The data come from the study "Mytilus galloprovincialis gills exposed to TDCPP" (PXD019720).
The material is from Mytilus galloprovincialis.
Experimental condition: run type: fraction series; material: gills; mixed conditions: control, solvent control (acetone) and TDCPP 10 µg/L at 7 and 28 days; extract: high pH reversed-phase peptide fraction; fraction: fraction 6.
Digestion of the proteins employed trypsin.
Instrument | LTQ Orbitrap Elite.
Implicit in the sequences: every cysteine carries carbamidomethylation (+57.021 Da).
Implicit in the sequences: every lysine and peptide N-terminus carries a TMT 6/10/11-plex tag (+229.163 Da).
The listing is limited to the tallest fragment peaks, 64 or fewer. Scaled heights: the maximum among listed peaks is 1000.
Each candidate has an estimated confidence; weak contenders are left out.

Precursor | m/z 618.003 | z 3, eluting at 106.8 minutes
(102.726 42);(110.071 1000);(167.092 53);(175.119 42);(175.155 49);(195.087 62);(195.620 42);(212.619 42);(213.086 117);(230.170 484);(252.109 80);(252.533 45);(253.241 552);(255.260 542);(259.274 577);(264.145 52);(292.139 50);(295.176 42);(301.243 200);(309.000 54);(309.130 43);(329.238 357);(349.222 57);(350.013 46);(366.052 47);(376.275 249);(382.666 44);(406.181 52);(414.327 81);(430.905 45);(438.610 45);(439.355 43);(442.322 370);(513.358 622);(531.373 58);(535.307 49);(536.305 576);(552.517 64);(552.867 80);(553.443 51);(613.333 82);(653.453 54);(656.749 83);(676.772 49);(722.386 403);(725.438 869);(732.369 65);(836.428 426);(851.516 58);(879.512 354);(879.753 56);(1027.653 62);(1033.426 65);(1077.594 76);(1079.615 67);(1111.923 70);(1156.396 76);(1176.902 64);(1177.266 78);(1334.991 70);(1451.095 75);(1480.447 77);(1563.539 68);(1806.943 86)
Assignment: VLAPDPGHNWCK
Est. probability: 99%
Modifications: only the fixed ones
Elemental formula: C78[13C]8H132N20[15N]2O21S
Explained intensity: 62%
Bonds covered: 9 of 11
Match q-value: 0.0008
Protein match: Uncharacterized protein (MGAL_10B078061, A0A8B6E9B8)
Species: Mytilus galloprovincialis
Order taken from the database: P4-D5, P6-G7
Fragment matches:
110.071 → imm H
725.438 → b5
513.358 → b3
536.305 → y2
230.170 → cleaved tag
836.428 → y4
722.386 → y3
442.322 → b2
329.238 → b1
879.512 → b7
376.275 → y1
301.243 → a1
213.086 → int. PD
414.327 → a2
252.109 → int. HN
195.087 → int. GH
851.516 → a7
167.092 → int. GH-CO
406.181 → int. PGHN
292.139 → int. PGH
309.130 → int. GHN